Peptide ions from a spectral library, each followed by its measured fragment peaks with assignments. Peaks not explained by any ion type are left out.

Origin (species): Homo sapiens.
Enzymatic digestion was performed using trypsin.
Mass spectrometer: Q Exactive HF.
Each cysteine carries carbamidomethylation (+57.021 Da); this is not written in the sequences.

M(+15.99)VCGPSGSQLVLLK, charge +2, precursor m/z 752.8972
> 129.102	0.501 y1-H2O
> 130.087	0.128 y1-NH3
> 133.043	0.223 imm. C(cam)
> 147.113	0.284 y1
> 183.113	0.038 b2-CH4SO
> 219.116	1.000 a2
> 247.111	0.395 b2
> 260.197	0.163 y2
> 343.144	0.142 b3-CH4SO
> 373.280	0.286 y3
> 400.165	0.048 b4-CH4SO
> 407.141	0.387 b3
> 472.350	0.129 y4
> 521.316	0.052 y10^2
> 585.436	0.046 y5
> 800.526	0.045 y7
> 857.545	0.160 y8
> 944.584	0.056 y9
> 1041.635	0.401 y10
> 1098.652	0.525 y11
> 1132.522	0.043 b11
> 1241.660	0.050 y12-NH3
> 1258.679	0.505 y12
Estimated probability: 99%

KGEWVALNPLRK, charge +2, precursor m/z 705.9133
> 129.102	0.908 y1-H2O
> 147.113	0.126 y1
> 159.091	0.095 imm. W
> 186.123	0.067 b2
> 297.155	0.121 b3-H2O
> 315.166	0.344 b3
> 501.242	0.228 b4
> 513.348	0.283 y4
> 572.317	0.129 a5
> 600.313	0.310 b5
> 627.389	0.291 y5
> 641.863	0.286 y11^2
> 671.349	0.134 b6
> 697.395	0.237 precursor-NH3^2
> 740.476	0.356 y6
> 811.516	1.000 y7
> 910.584	0.608 y8
> 1096.660	0.402 y9
> 1282.728	0.299 y11
Estimated probability: 99%

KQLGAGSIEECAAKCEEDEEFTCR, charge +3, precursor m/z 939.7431
> 200.140	0.049 AK internal
> 214.154	0.054 QL-CO internal
> 239.150	0.507 b2-H2O
> 240.133	0.412 b2-NH3
> 242.149	0.113 QL internal
> 257.161	0.181 b2
> 259.090	0.028 EE internal
> 299.171	0.034 QLG internal
> 335.149	0.055 y2
> 352.234	0.129 b3-H2O
> 353.219	0.053 b3-NH3
> 370.246	0.294 b3
> 419.119	0.033 EEC internal
> 427.266	0.041 b4
> 436.197	0.172 y3
> 481.276	0.052 b5-NH3
> 498.304	0.186 b5
> 555.319	0.045 b6
> 583.262	0.292 y4
> 642.356	0.051 b7
> 712.304	0.216 y5
> 751.795	0.143 y11^2
> 755.438	0.130 b8
> 787.316	0.124 y12^2
> 802.378	0.043 b15^2
> 823.344	0.087 y6-H2O
> 841.350	0.535 y6
> 866.902	0.050 b16^2
> 884.476	0.143 b9
> 902.849	0.136 y14^2
> 933.734	0.091 precursor-H2O^3
> 934.072	0.335 precursor-NH3^3
> 956.374	0.341 y7
> 967.369	0.041 y15^2
> 988.930	0.051 b18^2
> 1013.514	0.146 b10
> 1031.891	0.098 y16^2
> 1085.414	0.315 y8
> 1088.417	0.053 y17^2
> 1131.946	0.114 y18^2
> 1160.466	0.416 y19^2
> 1173.546	0.044 b11
> 1195.988	0.185 y20^2
> 1214.462	0.450 y9
> 1224.494	0.837 y21^2
> 1244.581	0.180 b12
> 1272.020	0.032 y22-H2O^2
> 1272.530	0.124 y22-NH3^2
> 1281.022	0.885 y22^2
> 1315.624	0.422 b13
> 1336.061	0.037 y23-H2O^2
> 1336.545	0.310 y23-NH3^2
> 1345.040	0.190 y23^2
> 1356.469	0.050 y10-H2O
> 1357.463	0.054 y10-NH3
> 1374.496	1.000 y10
> 1443.724	0.049 b14
> 1502.591	0.371 y11
> 1573.612	0.237 y12
> 1644.645	0.134 y13
> 1804.672	0.093 y14
> 1933.745	0.042 y15
Estimated probability: 99%

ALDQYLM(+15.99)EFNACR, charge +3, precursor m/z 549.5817
> 120.081	0.633 imm. F
> 136.076	0.315 imm. Y
> 157.134	1.000 a2
> 158.092	0.030 y1-NH3
> 175.119	0.245 y1
> 185.129	0.657 b2
> 201.123	0.066 LD-CO internal
> 229.120	0.028 LD internal
> 244.093	0.333 DQ internal
> 259.074	0.038 M(+15.99)E-H2O internal
> 261.125	0.048 LM(+15.99) internal
> 277.086	0.095 M(+15.99)E internal
> 300.155	0.081 b3
> 335.149	0.123 y2
> 357.176	0.028 LDQ internal
> 390.168	0.041 LM(+15.99)E internal
> 406.187	0.295 y3
> 407.157	0.123 DQY internal
> 424.190	0.038 YLM(+15.99) internal
> 428.213	0.038 b4
> 503.205	0.145 y4-NH3
> 520.230	0.822 y4
> 563.283	0.039 a5
> 573.269	0.029 b5-H2O
> 591.277	0.155 b5
> 667.299	0.408 y5
> 704.355	0.086 b6
> 796.341	0.454 y6
> 879.384	0.168 y7-CH4SO
> 943.377	0.167 y7
> 1056.458	0.040 y8
Estimated probability: 99%

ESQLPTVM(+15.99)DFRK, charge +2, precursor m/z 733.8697
> 102.056	0.011 a1
> 120.081	0.012 imm. F
> 129.102	0.046 y1-H2O
> 130.086	0.012 y1-NH3
> 147.113	0.013 y1
> 198.087	0.016 SQ-H2O internal
> 199.071	0.037 b2-H2O
> 214.156	0.045 QL-CO internal
> 216.099	0.063 SQ internal
> 242.149	0.016 QL internal
> 303.214	0.012 y2
> 327.130	0.517 b3-H2O
> 329.182	0.016 SQL internal
> 345.141	0.419 b3
> 430.229	0.037 a4
> 440.213	0.058 b4-H2O
> 450.281	0.139 y3
> 458.225	0.108 b4
> 473.259	0.031 y8-CH4SO^2
> 496.253	0.015 y8-H2O^2
> 505.259	0.097 y8^2
> 560.237	0.026 PTVM(+15.99)D internal
> 561.801	0.032 y9^2
> 565.306	0.035 y4
> 616.826	0.011 y10-H2O^2
> 617.325	0.013 y10-NH3^2
> 617.824	0.015 y10-NH3^2 isotope
> 648.345	0.031 y5-CH4SO
> 669.342	0.013 y11^2
> 701.871	0.016 precursor-CH4SO^2
> 712.339	0.072 y5
> 724.862	0.028 precursor-H2O^2
> 725.362	0.031 precursor-NH3^2
> 811.410	0.036 y6
> 848.456	0.016 y7-CH4SO
> 912.458	0.055 y7
> 945.516	0.523 y8-CH4SO
> 991.496	0.037 y8-H2O
> 992.497	0.063 y8-NH3
> 1009.515	1.000 y8
> 1122.600	0.069 y9
Estimated probability: 99%

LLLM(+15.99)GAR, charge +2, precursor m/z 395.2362
> 86.097	1.000 imm. L/I
> 175.119	0.043 y1
> 199.180	0.729 a2
> 227.175	0.273 b2
> 282.152	0.062 y5^2
> 303.177	0.152 y3
> 338.694	0.020 y6^2
> 340.258	0.021 b3
> 386.213	0.121 y4-CH4SO
> 450.213	0.207 y4
> 499.298	0.348 y5-CH4SO
> 563.296	0.316 y5
> 612.385	0.046 y6-CH4SO
> 676.382	0.054 y6
Estimated probability: 99%